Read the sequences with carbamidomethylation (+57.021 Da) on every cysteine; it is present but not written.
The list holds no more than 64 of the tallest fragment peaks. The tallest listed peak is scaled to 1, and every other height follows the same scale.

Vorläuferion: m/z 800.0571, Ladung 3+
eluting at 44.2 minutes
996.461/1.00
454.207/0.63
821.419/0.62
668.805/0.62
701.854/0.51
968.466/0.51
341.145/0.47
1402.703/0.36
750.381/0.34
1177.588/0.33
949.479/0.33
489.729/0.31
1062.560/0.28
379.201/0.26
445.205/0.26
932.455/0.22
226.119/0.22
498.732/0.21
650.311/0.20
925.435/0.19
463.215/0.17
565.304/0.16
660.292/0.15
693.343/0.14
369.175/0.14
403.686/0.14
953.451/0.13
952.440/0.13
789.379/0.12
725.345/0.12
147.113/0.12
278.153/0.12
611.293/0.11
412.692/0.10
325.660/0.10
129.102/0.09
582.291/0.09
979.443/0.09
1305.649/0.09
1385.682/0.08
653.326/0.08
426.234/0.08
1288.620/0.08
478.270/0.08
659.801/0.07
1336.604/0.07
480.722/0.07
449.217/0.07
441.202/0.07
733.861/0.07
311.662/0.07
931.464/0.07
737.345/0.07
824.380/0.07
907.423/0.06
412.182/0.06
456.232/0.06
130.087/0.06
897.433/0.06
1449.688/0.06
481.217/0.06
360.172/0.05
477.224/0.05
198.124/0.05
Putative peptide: [+43.0058]-QQRGHSSTAPQDLQAGQSVTMK
Assignment confidence: 0.90
Other candidates: nothing close
Modified residues: carbamylation on the N-terminus | Formula: C96H160N34O36S | Order not shown by the fragments: Q1-R3, G4-H5, G16-Q17
Annotation: y1 = 147.113; y2 = 278.153; y3 = 379.201; y4 = 478.270; y5 = 565.304; y7 = 750.381; y8 = 821.419; y9 = 949.479; y10 = 1062.560; y11 = 1177.588; y12 = 1305.649; y12++ = 653.326; y13 = 1402.703; y13++ = 701.854; b3 = 456.232; b5 = 650.311; b5++ = 325.660; b6 = 737.345; b6++ = 369.175; b7 = 824.380; b7++ = 412.692; b8++ = 463.215; b9 = 996.461; b9++ = 498.732; b11++ = 611.293; b12 = 1336.604; b12++ = 668.805; b13 = 1449.688; b13++ = 725.345; b14++ = 789.379; y1-H2O = 129.102; y1-NH3 = 130.087; y9-H2O = 931.464; y9-NH3 = 932.455; y12-NH3 = 1288.620; y13-NH3 = 1385.682; y13-NH3++ = 693.343; b6-H2O++ = 360.172; b7-H2O++ = 403.686; b8-H2O++ = 454.207; b9-NH3 = 979.443; b9-H2O++ = 489.729; b12-H2O++ = 659.801; b12-NH3++ = 660.292; b18-NH3++ = 952.440; a9 = 968.466; internal PQ-CO = 198.124; internal PQ = 226.119; internal PQD = 341.145; internal APQD = 412.182; internal PQDLQ = 582.291

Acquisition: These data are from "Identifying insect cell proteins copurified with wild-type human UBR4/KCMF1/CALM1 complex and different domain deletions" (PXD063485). Sample source (organism): Trichoplusia ni. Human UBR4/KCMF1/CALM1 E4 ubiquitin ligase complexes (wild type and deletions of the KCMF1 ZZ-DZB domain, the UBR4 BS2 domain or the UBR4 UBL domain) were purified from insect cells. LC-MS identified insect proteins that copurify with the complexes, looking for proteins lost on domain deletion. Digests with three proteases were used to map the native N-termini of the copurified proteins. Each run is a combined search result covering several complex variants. Sample details: strain: High Five cells; material: purified recombinant human UBR4/KCMF1/CALM1 complex with copurified insect proteins; extract: HisTrap affinity and size-exclusion purification. The enzyme used for digestion was trypsin. Instrument = Orbitrap Exploris 480; fragmentation = HCD.